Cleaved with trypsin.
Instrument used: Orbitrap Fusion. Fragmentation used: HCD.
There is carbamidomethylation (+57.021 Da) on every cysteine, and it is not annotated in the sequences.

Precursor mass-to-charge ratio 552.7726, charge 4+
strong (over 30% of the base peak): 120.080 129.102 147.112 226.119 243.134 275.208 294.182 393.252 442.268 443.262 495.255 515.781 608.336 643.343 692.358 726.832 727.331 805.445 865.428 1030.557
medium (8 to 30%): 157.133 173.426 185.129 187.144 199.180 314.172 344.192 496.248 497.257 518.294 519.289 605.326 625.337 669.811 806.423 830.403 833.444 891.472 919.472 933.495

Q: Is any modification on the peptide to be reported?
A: Nope.

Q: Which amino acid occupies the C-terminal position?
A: Residue: lysine (K).

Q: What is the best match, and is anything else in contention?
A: KSQVAELNDDDKDDEIVFK
Confidence: confident
Other possibilities: none

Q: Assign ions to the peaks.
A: [(147.11, "y(1)"), (294.18, "y(2)"), (393.25, "y(3)"), (865.43, "y(7)"), (497.26, "y(8) 2+"), (669.81, "y(11) 2+"), (726.83, "y(12) 2+"), (344.19, "b(3)"), (443.26, "b(4)"), (643.34, "b(6)"), (129.10, "y(1)-H2O"), (625.34, "b(6)-H2O"), (314.17, "AEL internal"), (120.08, "imm. F"), (727.33, "y(12) 2+ iso1")]